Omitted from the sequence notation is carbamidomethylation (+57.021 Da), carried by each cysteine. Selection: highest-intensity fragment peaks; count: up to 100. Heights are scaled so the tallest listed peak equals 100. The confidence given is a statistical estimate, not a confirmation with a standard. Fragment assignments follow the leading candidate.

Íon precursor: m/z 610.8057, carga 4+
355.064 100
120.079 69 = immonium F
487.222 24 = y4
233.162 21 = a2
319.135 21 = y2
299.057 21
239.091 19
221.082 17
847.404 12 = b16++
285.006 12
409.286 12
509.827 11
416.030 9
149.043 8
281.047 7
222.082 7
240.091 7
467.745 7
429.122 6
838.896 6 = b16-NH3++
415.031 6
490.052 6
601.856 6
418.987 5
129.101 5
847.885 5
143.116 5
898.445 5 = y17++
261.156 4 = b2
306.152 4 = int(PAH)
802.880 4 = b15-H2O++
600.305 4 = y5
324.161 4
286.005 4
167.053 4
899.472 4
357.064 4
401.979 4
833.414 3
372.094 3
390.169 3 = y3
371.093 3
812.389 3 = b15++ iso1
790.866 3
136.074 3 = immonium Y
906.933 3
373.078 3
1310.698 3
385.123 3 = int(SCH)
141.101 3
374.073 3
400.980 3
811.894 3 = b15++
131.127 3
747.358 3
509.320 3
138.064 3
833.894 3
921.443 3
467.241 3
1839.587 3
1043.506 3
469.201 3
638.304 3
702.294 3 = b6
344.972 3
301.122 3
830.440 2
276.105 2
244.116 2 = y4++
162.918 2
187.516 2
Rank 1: FLSCHGPLANRQPGSAFLPAHY, probability 90%
PTMs: only the fixed ones | Calculated monoisotopic mass: 2439.1906 Da | Intensity explained: 34% | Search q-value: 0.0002 | Stretches of unproven order: F1-L2, S3-H5, P7-S15, H21-Y22

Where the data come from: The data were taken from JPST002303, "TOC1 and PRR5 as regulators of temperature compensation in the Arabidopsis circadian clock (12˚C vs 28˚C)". Organism of origin: Arabidopsis thaliana. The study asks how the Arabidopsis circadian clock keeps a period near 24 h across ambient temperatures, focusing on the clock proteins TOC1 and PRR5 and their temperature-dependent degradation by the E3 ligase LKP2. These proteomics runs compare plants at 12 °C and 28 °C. Peptides were generated by digestion with trypsin. Instrument: Orbitrap Exploris 480, HCD.